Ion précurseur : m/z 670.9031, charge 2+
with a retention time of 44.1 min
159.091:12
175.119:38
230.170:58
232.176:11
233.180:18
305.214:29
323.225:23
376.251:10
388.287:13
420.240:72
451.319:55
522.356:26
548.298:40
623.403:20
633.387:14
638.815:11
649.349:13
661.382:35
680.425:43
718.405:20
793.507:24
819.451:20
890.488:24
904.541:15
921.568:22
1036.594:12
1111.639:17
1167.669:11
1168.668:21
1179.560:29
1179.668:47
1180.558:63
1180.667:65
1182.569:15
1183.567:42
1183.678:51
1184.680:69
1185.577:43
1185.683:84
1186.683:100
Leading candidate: [TMTpro]-DQLGTAK[TMTpro] [confident, 99%]
PTMs: a TMTpro tag on the N-terminus and a TMTpro tag on K7 | Chemical formula: C46[13C]14H103N11[15N]4O18 | Monoisotopic mass: 1339.7957 Da | Precursor mass error: -3.0 ppm | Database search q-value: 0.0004 | Protein match: Cytoplasmic dynein 1 heavy chain 1 (DYNC1H1, Q14204) | Location: 570-576 | Precursor neutral mass: 1339.792 Da | Residues whose order the peaks leave open: none
Identified fragments:
- whole tag, 305.214
- b1, 420.240
- y1, 451.319
- y2, 522.356
- b2, 548.298
- y3, 623.403
- a3, 633.387
- b3, 661.382
- y4, 680.425
- b4, 718.405
- y5, 793.507
- b5, 819.451
- b6, 890.488
- y6-NH3, 904.541
- y6, 921.568

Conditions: Species of origin: Homo sapiens. Digestion: trypsin. Acquisition: HCD on Orbitrap Exploris 480.